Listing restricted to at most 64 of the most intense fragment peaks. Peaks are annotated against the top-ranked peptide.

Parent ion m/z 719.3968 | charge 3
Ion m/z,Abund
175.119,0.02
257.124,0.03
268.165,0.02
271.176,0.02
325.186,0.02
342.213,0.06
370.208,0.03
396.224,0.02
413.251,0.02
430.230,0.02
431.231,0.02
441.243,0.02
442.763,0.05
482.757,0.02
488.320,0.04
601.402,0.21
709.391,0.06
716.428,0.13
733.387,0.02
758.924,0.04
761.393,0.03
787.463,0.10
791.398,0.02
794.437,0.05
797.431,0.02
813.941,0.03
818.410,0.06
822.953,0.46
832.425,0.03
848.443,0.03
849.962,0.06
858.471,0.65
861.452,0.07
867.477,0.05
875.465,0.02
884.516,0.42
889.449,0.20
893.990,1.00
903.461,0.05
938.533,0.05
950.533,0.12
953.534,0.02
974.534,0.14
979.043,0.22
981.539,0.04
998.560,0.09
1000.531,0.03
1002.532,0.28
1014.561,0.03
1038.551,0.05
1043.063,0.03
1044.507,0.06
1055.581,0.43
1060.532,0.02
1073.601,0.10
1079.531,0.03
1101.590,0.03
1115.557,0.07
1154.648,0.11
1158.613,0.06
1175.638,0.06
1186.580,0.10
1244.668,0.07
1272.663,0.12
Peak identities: none
Rank 1: unidentified
Precursor neutral mass: 2155.169 Da

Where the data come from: The sample under study is from Polytomella sp. SAG 198.80. The protease here was trypsin. The measurements were made on Q Exactive HF.